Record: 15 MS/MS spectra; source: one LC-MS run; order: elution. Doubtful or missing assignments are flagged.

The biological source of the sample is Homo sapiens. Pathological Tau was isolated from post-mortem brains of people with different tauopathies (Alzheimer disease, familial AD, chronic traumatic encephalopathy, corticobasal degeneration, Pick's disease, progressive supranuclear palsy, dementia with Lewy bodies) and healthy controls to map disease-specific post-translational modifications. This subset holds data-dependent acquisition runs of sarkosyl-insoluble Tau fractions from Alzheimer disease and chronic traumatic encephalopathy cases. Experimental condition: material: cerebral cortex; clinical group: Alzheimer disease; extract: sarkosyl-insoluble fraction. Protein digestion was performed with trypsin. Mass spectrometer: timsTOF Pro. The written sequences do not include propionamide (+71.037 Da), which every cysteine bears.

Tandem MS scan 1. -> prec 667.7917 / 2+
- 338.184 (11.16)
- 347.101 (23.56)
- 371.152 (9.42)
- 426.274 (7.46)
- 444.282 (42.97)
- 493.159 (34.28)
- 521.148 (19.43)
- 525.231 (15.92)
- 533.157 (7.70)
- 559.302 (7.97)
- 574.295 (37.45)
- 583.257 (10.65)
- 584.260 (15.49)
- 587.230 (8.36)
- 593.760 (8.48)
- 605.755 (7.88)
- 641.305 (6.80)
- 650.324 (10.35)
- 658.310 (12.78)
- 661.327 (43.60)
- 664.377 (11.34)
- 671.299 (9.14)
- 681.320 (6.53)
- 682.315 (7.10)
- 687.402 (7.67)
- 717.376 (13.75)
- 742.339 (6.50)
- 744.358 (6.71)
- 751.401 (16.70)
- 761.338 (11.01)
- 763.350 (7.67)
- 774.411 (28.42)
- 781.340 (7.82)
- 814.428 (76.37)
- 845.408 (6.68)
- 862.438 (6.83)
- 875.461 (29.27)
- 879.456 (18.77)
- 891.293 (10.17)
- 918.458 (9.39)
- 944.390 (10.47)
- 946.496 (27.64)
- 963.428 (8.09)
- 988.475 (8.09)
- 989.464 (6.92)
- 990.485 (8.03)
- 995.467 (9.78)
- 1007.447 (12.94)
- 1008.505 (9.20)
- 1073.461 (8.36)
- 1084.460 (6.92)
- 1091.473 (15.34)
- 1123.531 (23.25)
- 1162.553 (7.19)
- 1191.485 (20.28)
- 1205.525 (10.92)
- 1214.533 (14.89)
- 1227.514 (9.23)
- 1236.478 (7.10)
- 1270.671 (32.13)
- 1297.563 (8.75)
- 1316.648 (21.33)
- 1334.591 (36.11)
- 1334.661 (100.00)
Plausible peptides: {"CGDCPSADPTVK": "90%"}
Modified residues: only the fixed ones; Bond coverage: 5 of 11
What each peak is:
mz,ion
347.101,b3
426.274,y4-H2O
444.282,y4
521.148,b4
559.302,y5
717.376,y7
814.428,y8
891.293,b8
988.475,y9

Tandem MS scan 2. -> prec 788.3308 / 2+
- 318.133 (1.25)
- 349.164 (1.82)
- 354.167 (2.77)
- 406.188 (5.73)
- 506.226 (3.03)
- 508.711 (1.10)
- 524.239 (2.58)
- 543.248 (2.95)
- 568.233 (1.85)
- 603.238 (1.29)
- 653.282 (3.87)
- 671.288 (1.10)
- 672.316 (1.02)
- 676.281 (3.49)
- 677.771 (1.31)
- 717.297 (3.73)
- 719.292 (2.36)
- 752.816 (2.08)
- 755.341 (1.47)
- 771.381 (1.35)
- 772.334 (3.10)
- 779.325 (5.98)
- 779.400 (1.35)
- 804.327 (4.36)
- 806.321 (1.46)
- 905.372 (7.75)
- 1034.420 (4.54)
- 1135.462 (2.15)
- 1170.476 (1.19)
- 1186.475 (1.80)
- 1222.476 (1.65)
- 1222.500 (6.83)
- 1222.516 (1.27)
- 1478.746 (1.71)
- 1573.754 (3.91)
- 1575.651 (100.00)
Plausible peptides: {"[Gln->pyro-Glu]-QIESTETSCHGCR": "99%"}
Modified residues: cyclisation to pyroglutamate on the N-terminus; Bond coverage: 10 of 12
What each peak is:
mz,ion
349.164,y2
354.167,b3
406.188,y3
508.711,y8-H2O++
524.239,b5-H2O
543.248,y4
568.233,y9++
603.238,y10-NH3++
653.282,b6-H2O
671.288,b6
676.281,y11++
717.297,y5
772.334,b7
779.325,parent-H2O++
804.327,y6
905.372,y7
1034.420,y8
1135.462,y9
1170.476,b10
1222.500,y10
1575.651,parent

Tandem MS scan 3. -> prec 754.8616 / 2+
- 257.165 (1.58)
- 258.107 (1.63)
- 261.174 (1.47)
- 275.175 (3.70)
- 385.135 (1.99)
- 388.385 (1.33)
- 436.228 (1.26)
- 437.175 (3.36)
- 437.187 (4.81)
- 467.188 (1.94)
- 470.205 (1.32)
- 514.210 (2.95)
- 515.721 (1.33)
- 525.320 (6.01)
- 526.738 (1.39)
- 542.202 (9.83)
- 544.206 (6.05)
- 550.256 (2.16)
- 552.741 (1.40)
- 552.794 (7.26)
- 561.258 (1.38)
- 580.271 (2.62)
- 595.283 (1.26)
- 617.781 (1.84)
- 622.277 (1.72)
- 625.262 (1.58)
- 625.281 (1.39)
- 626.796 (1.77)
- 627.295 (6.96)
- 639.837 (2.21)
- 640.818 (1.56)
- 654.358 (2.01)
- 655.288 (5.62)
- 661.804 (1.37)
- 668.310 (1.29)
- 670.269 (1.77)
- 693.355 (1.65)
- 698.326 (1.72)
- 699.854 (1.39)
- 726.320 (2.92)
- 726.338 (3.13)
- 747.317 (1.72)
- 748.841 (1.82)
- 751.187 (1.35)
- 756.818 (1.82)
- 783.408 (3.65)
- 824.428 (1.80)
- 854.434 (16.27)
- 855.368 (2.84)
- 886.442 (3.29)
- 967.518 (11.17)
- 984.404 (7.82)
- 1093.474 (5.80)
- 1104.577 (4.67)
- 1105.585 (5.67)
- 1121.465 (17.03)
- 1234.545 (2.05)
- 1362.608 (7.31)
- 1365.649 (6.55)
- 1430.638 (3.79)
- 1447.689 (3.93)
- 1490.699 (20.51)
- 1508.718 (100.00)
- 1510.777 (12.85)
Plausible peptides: {"[Acetyl]-TSCHIAEEHIQK": "99%"}
Modified residues: acetylation on the N-terminus; Bond coverage: 10 of 11
What each peak is:
mz,ion
275.175,y2
467.188,int AEEH
514.210,a4
525.320,y4
542.202,b4
552.794,y9++
617.781,b10++
627.295,a5
654.358,y5
655.288,b5
698.326,a6
726.320,b6
783.408,y6
854.434,y7
855.368,b7
967.518,y8
984.404,b8
1093.474,a9
1104.577,y9
1105.585,y9 iso1
1121.465,b9
1234.545,b10
1362.608,b11
1365.649,y11
1508.718,parent

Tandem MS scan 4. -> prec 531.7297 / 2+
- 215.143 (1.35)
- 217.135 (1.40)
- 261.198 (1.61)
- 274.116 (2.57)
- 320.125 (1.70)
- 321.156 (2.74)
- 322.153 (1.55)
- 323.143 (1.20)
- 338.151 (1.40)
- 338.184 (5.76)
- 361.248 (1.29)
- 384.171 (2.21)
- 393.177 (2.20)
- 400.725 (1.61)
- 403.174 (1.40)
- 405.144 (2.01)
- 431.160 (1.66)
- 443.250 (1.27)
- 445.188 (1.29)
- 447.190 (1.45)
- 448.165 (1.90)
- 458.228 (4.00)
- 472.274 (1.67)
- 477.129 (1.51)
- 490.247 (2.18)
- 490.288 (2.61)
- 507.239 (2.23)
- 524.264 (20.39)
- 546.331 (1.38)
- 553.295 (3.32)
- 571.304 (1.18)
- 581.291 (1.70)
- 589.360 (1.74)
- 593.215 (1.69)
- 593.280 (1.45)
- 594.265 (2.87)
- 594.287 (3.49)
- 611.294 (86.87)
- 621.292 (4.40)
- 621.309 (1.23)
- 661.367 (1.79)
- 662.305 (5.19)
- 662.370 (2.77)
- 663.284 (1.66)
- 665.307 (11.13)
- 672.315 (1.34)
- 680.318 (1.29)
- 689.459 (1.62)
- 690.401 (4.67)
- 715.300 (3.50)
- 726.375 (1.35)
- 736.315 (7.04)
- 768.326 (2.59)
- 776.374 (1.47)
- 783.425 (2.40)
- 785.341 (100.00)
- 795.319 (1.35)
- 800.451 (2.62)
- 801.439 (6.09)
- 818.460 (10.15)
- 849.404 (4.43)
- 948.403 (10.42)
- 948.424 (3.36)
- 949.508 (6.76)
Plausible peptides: {"GGYCSWYR": "99%"}
Modified residues: only the fixed ones; Bond coverage: 5 of 7
What each peak is:
mz,ion
321.156,y2-NH3
338.184,y2
384.171,y5-H2O++
393.177,y5++
448.165,int CSW
507.239,y3-NH3
524.264,y3
593.280,y4-H2O
594.265,y4-NH3
611.294,y4
785.341,y5
948.403,y6

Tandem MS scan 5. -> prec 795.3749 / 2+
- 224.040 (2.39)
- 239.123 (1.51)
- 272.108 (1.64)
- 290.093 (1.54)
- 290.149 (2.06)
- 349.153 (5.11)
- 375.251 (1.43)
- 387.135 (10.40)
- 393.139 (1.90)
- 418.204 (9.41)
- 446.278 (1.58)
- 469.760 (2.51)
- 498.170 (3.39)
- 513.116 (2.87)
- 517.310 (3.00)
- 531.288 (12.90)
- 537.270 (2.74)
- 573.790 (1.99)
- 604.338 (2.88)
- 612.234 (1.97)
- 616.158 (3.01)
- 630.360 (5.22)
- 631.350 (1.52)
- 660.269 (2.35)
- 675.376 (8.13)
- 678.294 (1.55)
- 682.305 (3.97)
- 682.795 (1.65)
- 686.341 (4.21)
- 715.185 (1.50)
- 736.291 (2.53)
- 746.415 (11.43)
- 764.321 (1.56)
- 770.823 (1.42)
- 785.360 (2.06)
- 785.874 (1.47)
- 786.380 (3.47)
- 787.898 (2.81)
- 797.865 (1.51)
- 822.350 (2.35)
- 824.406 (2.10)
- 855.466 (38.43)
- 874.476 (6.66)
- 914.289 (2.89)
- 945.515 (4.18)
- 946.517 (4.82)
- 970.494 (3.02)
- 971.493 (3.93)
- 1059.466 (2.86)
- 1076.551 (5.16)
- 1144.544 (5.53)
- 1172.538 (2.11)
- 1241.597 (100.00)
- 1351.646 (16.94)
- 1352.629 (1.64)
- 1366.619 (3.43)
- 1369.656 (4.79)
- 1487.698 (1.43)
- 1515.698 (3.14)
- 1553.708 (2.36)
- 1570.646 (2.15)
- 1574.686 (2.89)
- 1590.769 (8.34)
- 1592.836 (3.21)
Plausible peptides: {"GYQPCDPQVIQDR": "99%"}
Modified residues: only the fixed ones; Bond coverage: 9 of 12
What each peak is:
mz,ion
272.108,int PC
290.149,y2
349.153,b3
387.135,int PCD
418.204,y3
531.288,y4
630.360,y5
786.380,parent-H2O++
855.466,y7
970.494,y8
1059.466,b9
1144.544,y9
1172.538,b10
1241.597,y10
1351.646,y11-H2O
1352.629,y11-NH3
1369.656,y11
1515.698,y12-NH3

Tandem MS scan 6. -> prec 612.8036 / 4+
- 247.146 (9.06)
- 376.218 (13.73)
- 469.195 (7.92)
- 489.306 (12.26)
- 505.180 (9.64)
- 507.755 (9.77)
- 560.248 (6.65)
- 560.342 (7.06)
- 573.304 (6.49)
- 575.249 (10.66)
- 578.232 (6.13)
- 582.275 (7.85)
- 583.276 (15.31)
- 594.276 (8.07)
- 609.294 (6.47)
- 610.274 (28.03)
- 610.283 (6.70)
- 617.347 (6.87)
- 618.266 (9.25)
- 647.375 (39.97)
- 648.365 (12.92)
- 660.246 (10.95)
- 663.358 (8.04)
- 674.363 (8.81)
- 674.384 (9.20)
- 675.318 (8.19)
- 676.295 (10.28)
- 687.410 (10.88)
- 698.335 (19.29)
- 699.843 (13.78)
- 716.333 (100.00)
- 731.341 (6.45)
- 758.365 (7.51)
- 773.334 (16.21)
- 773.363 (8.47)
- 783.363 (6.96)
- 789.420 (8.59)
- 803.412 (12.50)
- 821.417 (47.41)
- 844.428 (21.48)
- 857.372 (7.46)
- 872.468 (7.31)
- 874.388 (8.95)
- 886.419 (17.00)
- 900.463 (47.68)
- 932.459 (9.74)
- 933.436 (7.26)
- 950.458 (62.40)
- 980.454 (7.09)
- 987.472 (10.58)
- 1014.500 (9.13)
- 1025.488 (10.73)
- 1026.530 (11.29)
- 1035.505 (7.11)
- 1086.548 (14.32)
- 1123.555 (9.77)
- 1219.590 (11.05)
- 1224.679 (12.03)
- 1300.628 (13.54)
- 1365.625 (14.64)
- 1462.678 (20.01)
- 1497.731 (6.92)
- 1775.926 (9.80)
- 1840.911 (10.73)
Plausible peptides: {"ICANHYITPM[Oxidation]MELKPNAGSDR": "75%", "ICANHYITPMM[Oxidation]ELKPNAGSDR": "10%"}
What each peak is, assuming the first:
mz,ion
505.180,int PM[Oxidation]ME
582.275,a5
609.294,y11++
610.274,b5
716.333,y7
731.341,y13++
773.334,b6
773.363,y14-NH3++
844.428,y8
886.419,b7
987.472,b8
1086.548,y10
1300.628,y12-CH4SO

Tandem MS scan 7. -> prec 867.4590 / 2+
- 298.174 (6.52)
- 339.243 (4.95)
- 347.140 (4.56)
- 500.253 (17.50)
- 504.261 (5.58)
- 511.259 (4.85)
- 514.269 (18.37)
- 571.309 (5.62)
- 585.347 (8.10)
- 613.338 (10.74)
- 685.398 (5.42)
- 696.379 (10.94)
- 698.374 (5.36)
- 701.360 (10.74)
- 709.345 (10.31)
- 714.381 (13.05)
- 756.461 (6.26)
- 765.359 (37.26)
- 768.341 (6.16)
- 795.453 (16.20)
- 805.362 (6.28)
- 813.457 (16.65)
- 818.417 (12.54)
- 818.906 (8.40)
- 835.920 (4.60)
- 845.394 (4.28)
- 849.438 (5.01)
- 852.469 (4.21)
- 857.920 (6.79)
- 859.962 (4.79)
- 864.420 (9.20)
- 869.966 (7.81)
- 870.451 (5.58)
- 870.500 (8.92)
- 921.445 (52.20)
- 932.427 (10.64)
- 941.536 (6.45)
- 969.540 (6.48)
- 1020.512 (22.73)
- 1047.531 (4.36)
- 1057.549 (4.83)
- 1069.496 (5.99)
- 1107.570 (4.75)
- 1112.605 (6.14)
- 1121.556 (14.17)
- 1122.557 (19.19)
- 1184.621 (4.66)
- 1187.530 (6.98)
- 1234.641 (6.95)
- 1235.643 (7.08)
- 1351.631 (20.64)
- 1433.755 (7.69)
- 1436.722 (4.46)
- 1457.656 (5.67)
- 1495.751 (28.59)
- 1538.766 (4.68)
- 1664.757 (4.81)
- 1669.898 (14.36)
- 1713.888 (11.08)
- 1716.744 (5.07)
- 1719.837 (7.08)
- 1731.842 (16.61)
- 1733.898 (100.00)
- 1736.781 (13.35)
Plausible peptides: {"VPTMALTVGVGTVM[Oxidation]DAR": "90%"}
Modified residues: oxidation on M14; Bond coverage: 7 of 16
What each peak is:
mz,ion
298.174,b3
500.253,b5
514.269,int PTMAL
613.338,b6
696.379,b7-H2O
701.360,y7-CH4SO
714.381,b7
765.359,y7
795.453,b8-H2O
813.457,b8
852.469,b9-H2O
864.420,y8
921.445,y9
969.540,b10
1020.512,y10
1121.556,y11
1122.557,y11 iso1
1234.641,y12
1235.643,y12 iso1
1436.722,y14
1733.898,parent

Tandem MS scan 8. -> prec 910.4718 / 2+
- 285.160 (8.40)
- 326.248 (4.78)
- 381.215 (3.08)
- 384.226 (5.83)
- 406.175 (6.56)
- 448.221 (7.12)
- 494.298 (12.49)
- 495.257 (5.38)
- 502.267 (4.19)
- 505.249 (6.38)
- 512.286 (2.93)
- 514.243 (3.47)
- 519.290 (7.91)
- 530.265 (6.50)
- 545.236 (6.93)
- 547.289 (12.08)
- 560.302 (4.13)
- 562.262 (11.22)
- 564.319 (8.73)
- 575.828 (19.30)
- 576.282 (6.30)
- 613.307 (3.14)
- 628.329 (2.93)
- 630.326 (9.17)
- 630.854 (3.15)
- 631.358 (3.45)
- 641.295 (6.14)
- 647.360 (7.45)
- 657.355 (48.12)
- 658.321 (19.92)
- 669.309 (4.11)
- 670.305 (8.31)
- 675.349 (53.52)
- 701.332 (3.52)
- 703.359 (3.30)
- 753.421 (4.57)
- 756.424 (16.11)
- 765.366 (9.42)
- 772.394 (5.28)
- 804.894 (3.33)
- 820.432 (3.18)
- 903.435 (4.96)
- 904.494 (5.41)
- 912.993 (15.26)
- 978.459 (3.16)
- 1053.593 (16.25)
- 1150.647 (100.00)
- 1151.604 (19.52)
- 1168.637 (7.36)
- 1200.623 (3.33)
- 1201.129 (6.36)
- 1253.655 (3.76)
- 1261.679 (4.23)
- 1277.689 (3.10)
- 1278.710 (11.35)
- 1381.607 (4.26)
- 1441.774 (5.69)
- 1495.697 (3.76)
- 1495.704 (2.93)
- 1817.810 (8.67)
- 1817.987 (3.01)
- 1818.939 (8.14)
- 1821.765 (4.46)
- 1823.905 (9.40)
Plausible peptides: {"VILLGQSMDDGM[Oxidation]INVAK": "45%", "VILLGQSM[Oxidation]DDGMINVAK": "10%"}
What each peak is, assuming the first:
mz,ion
326.248,b3
978.459,y9
1381.607,y13

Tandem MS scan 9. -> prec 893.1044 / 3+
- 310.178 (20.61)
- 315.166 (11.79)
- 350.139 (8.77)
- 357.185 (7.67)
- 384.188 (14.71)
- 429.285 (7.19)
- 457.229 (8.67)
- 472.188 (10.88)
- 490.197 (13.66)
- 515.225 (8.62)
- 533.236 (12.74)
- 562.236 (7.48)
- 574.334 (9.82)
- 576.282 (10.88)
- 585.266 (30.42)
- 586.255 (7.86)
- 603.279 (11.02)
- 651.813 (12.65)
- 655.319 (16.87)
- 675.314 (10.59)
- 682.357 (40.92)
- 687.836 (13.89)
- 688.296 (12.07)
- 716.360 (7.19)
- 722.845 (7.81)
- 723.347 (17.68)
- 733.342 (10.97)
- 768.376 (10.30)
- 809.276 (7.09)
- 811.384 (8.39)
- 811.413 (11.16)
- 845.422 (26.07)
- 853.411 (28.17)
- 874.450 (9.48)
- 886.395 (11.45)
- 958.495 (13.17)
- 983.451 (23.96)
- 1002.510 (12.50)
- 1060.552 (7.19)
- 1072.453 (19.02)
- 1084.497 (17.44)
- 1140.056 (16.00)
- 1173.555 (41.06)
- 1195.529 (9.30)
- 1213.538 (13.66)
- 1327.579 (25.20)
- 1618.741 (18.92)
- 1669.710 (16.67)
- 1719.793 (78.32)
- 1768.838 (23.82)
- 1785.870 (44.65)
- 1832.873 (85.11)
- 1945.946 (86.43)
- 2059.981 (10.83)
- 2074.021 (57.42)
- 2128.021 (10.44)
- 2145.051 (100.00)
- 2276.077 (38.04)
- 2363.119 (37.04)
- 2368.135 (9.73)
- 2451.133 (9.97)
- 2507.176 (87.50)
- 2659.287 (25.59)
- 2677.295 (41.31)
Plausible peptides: {"AVGSSMAQLLTCAAQGNEHYTGVAAR": "99%"}
Modified residues: only the fixed ones; Bond coverage: 13 of 25
What each peak is:
mz,ion
315.166,b4
384.188,b5-H2O
515.225,b6-H2O
533.236,b6
574.334,y6
586.255,b7-H2O
651.813,y12++
722.845,y14++
845.422,b9
874.450,y8
958.495,b10
1173.555,y22-NH3++
1618.741,y15
1719.793,y16
1832.873,y17
1945.946,y18
2074.021,y19
2128.021,y20-NH3
2145.051,y20
2276.077,y21
2363.119,y22
2507.176,y24
2677.295,parent

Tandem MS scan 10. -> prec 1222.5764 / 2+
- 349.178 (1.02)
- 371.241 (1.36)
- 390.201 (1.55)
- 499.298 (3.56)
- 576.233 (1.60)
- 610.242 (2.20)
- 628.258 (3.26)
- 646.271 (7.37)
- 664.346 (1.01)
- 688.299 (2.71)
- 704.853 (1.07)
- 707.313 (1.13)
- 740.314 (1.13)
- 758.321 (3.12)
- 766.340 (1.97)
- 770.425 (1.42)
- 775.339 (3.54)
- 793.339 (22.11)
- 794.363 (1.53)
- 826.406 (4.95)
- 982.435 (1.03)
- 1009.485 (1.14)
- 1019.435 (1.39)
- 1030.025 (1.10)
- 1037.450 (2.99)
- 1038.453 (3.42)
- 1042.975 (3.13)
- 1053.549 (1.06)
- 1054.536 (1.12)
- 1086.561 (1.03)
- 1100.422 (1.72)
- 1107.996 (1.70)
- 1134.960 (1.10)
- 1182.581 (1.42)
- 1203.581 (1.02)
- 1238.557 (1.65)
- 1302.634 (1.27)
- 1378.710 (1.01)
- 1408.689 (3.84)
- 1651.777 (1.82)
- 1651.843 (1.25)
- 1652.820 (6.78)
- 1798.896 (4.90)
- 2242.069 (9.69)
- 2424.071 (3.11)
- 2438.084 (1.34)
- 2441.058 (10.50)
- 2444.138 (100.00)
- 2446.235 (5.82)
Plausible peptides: {"DSPSSTAFPFPEAGPGEEAAGAPVR": "90%"}
Modified residues: none; Bond coverage: 8 of 24
What each peak is:
mz,ion
371.241,y3
499.298,y5
628.258,b7-H2O
646.271,b7
770.425,y8
775.339,b8-H2O
793.339,b8
826.406,y17++
1019.435,b10-H2O
1037.450,b10
1038.453,b10 iso1
1053.549,y11
1651.777,y17
1798.896,y18
2242.069,y23
2444.138,parent

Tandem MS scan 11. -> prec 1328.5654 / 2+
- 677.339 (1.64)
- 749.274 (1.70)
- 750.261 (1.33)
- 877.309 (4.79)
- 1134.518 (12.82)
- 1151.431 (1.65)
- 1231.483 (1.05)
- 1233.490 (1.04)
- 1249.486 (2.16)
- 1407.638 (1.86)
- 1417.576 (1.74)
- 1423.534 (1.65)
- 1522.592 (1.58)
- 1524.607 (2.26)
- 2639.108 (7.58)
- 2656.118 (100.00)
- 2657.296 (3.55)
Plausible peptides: {"SDCGEWQWSVCVPTSGDCGLGTR": "60%"}
What each peak is:
mz,ion
677.339,y6
877.309,b7
1134.518,y11
1231.483,b10-H2O
1249.486,b10
1407.638,y13
1423.534,b11
1522.592,b12
2656.118,parent

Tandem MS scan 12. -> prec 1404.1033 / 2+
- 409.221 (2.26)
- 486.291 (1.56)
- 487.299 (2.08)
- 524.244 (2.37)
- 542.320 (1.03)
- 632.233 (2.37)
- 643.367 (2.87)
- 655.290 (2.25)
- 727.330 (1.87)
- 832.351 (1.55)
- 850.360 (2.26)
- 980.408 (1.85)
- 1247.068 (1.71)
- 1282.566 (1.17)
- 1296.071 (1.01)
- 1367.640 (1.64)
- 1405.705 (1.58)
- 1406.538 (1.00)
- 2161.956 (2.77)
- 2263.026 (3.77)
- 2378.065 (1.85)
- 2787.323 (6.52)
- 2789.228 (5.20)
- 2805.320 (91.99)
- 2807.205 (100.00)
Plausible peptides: {"SEQSSMSIEFGQESPEQSLAMDFSR": "90%"}
Modified residues: none; Bond coverage: 6 of 24
What each peak is:
mz,ion
409.221,y3
524.244,y4
632.233,b6-H2O
655.290,y5
832.351,b8-H2O
850.360,b8
1296.071,y23++
1367.640,y12
2807.205,parent

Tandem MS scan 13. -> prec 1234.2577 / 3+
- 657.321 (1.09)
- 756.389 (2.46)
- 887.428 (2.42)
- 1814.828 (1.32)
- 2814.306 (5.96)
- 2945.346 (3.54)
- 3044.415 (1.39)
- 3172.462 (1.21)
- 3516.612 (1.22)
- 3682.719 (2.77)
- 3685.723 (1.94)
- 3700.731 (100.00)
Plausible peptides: {"IAGTNAEVMPAQWEFQIGPCEGISM[Oxidation]GDHLWVAR": "60%"}
What each peak is:
mz,ion
657.321,b7
756.389,b8
887.428,b9
1814.828,y16
2814.306,y24
2945.346,y25
3044.415,y26
3516.612,y31
3700.731,parent

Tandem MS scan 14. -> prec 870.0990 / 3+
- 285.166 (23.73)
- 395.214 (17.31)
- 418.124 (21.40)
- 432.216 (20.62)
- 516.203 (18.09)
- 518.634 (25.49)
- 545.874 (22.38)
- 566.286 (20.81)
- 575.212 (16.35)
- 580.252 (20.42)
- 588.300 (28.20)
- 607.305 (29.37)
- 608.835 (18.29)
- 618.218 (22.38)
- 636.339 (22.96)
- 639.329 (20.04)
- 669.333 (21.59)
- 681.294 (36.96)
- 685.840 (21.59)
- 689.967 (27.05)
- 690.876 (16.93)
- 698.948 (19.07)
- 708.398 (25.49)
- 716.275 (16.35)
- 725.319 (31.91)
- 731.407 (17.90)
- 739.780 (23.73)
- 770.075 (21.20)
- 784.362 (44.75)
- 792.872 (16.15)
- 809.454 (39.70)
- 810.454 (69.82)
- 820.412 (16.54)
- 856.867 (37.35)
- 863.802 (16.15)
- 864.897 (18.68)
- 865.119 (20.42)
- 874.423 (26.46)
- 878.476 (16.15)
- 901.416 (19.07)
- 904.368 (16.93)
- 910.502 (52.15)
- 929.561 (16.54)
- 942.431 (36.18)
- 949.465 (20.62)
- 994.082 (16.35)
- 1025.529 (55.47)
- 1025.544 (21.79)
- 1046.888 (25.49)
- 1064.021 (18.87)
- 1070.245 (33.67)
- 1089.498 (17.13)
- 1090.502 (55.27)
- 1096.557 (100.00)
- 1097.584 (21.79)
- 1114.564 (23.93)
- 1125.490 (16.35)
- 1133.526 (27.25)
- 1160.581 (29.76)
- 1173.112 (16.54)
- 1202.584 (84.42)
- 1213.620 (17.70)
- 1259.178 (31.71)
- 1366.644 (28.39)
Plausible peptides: {"ALDFHAETGFIYFADTTSYLIGR": "90%"}
Modified residues: none; Bond coverage: 9 of 22
What each peak is:
mz,ion
708.398,y6
784.362,b7
809.454,y7
910.502,y8
942.431,b9
1025.529,y9
1089.498,b10
1096.557,y10
1202.584,b11

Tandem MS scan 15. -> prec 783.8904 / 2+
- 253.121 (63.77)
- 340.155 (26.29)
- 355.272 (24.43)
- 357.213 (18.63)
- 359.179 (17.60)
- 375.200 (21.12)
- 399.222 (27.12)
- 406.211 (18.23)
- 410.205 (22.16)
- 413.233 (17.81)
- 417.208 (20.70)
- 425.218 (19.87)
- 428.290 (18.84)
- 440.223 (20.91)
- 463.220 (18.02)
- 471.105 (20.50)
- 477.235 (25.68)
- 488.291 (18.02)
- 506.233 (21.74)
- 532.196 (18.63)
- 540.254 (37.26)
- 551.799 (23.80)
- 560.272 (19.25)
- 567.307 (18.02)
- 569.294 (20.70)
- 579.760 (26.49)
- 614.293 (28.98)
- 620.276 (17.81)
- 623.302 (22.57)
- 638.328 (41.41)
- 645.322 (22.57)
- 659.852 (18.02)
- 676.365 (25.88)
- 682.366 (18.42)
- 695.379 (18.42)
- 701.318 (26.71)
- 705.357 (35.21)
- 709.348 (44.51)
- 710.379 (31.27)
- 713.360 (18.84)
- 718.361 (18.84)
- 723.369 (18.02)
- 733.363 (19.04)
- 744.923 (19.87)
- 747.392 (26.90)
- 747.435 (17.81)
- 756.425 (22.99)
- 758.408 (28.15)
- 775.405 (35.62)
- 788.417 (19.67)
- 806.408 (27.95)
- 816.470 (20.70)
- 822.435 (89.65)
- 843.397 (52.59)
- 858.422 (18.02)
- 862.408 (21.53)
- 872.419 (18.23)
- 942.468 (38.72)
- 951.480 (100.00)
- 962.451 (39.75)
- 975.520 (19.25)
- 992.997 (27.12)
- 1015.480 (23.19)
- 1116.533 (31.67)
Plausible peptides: {"FVYEVALEYLSSF": "99%"}
Modified residues: none; Bond coverage: 7 of 12
What each peak is:
mz,ion
253.121,y2
340.155,y3
410.205,b3
463.220,int YEVA
477.235,int ALEY
638.328,b5
709.348,b6
822.435,b7
858.422,y7
951.480,b8